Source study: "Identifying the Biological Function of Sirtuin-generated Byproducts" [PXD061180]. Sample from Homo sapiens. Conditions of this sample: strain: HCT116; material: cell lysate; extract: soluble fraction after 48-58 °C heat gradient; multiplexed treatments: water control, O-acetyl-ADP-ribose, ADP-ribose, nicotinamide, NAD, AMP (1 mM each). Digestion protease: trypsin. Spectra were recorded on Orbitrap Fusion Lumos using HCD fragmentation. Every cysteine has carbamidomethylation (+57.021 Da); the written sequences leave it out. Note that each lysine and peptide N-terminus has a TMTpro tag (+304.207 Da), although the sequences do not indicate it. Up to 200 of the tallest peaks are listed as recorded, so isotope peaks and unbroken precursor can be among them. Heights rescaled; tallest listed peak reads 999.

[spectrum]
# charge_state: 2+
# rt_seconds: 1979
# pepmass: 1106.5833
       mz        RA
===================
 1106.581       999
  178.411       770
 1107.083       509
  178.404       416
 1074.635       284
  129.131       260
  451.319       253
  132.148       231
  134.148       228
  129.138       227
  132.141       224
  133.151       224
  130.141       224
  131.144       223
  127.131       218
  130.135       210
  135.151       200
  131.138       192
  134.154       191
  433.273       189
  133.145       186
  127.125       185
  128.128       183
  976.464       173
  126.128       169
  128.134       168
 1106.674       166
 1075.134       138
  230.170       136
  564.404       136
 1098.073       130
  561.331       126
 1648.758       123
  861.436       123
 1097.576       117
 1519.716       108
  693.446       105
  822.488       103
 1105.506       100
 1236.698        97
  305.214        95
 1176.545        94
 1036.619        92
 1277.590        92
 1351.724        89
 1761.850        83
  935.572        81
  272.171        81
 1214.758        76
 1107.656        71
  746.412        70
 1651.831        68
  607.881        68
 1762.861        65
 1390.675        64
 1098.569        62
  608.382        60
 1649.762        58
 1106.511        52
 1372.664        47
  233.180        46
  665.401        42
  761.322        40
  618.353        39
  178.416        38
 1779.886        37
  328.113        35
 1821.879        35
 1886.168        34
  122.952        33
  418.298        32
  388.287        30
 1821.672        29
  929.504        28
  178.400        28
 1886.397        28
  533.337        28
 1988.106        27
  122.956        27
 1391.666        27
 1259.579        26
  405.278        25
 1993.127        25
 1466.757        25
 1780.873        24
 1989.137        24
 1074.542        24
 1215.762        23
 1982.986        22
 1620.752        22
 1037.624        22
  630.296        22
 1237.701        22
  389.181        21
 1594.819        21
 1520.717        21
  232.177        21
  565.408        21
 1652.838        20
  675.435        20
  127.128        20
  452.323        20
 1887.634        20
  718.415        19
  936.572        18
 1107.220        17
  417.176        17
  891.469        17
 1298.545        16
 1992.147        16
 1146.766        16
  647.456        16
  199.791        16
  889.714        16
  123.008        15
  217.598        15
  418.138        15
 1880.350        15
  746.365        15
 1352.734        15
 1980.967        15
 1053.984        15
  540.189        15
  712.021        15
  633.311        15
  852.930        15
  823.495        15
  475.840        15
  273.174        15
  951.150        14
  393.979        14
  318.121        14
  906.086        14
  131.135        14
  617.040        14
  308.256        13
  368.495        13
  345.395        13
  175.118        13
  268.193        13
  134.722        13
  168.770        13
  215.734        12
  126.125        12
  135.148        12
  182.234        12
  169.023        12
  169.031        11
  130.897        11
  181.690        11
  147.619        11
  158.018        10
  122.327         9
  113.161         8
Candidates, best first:
#1 QQGQDDEATLEELK	0.99
Mods: only the fixed ones
Formula: C81[13C]14H156N20[15N]4O35
Theoretical neutral mass: 2211.1516 Da
Precursor mass error: +0.2 ppm
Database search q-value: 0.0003
Organism: Homo sapiens
Residues the ladder does not order: E7-A8
Assignments: 1106.581 -> prec++; 1107.083 -> prec++ iso1; 129.131 -> reporter; 451.319 -> y1; 132.148 -> reporter; 134.148 -> reporter; 129.138 -> reporter; 132.141 -> reporter; 133.151 -> reporter; 130.141 -> reporter; 131.144 -> reporter; 127.131 -> reporter; 130.135 -> reporter; 135.151 -> reporter; 131.138 -> reporter; 134.154 -> reporter; 433.273 -> b1; 133.145 -> reporter; 127.125 -> reporter; 128.128 -> reporter; 976.464 -> b6; 126.128 -> reporter; 128.134 -> reporter; 564.404 -> y2; 1098.073 -> prec-H2O++ iso1; 561.331 -> b2; 1648.758 -> b12; 861.436 -> b5; 1097.576 -> prec-H2O++; 1519.716 -> b11; 693.446 -> y3; 822.488 -> y4; 1236.698 -> y8; 305.214 -> whole tag; 1176.545 -> b8; 1036.619 -> y6; 1277.590 -> b9; 1351.724 -> y9; 1761.850 -> b13; 935.572 -> y5; 746.412 -> b4; 1651.831 -> y12; 1762.861 -> b13 iso1; 1390.675 -> b10; 1098.569 -> prec-H2O++ iso2; 1649.762 -> b12 iso1; 1372.664 -> b10-H2O; 618.353 -> b3; 1779.886 -> y13; 533.337 -> a2; 1259.579 -> b9-H2O; 405.278 -> a1; 1466.757 -> y10; 1037.624 -> y6 iso1; 1237.701 -> y8 iso1; 1594.819 -> y11; 1520.717 -> b11 iso1; 565.408 -> y2 iso1; 1652.838 -> y12 iso1; 675.435 -> y3-H2O; 127.128 -> reporter; 452.323 -> y1 iso1; 718.415 -> a4; 936.572 -> y5 iso1; 1352.734 -> y9 iso1; 823.495 -> y4 iso1; 131.135 -> reporter; 126.125 -> reporter; 135.148 -> reporter